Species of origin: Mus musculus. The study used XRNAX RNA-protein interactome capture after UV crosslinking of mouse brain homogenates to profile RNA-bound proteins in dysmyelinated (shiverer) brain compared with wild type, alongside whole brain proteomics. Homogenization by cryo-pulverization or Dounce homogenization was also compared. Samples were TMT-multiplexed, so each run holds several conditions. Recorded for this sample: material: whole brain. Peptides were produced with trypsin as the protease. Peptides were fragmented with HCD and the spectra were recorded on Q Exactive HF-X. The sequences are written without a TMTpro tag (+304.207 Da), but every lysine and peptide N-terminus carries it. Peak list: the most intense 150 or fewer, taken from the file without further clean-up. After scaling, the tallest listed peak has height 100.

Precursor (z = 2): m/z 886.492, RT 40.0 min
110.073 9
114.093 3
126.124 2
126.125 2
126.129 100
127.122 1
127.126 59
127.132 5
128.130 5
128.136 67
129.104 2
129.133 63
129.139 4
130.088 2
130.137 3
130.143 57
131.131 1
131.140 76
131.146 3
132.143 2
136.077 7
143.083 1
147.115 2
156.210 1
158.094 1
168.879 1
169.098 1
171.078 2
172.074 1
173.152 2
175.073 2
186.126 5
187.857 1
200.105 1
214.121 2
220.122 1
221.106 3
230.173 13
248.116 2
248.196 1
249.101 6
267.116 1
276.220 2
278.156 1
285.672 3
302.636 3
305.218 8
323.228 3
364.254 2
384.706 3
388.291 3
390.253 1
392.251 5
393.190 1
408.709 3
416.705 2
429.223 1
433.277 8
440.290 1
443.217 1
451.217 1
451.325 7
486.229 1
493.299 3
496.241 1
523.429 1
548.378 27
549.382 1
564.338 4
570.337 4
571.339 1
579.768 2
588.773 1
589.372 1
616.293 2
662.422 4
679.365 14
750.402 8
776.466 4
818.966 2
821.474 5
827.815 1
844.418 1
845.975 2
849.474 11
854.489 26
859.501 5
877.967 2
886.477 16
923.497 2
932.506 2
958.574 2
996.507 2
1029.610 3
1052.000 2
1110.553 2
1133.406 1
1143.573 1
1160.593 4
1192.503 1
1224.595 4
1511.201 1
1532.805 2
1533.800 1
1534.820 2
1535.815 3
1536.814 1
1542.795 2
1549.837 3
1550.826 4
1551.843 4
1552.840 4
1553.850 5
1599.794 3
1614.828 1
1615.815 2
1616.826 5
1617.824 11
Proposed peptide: STADAVM(+15.99)NNPK
Reliability: 0.99
Mods: oxidation on M7 | Formula: C62[13C]14H128N16[15N]4O25S | Monoisotopic mass: 1770.9431 Da | Matched intensity: 74% | Backbone bonds with an ion: 10 of 10 | Protein: Hemoglobin subunit beta (HBB, P02070) | Location: 48-58 | Taxon: Bos taurus | Cleavage: one end was not made by the enzyme | Residues whose order the peaks leave open: none
Labelled peaks: 451.33 y(1), 548.38 y(2), 662.42 y(3), 776.47 y(4), 923.50 y(5), 392.25 b(1), 493.30 b(2), 564.34 b(3), 679.37 b(4), 750.40 b(5), 849.47 b(6), 996.51 b(7), 1110.55 b(8), 1224.60 b(9), 859.50 y(5)-CH4SO, 958.57 y(6)-CH4SO, 1029.61 y(7)-CH4SO, 932.51 b(7)-CH4SO, 1160.59 b(9)-CH4SO, 364.25 a(1), 821.47 a(6), 854.49 parent-CH4SO++, 877.97 parent-NH3++, 305.22 tag ion, 126.12 tag reporter, 126.13 tag reporter, 126.13 tag reporter, 127.12 tag reporter, 127.13 tag reporter, 127.13 tag reporter, 128.13 tag reporter, 128.14 tag reporter, 129.13 tag reporter, 129.14 tag reporter, 130.14 tag reporter, 130.14 tag reporter, 131.13 tag reporter, 131.14 tag reporter, 131.15 tag reporter, 132.14 tag reporter, 549.38 y(2) isotope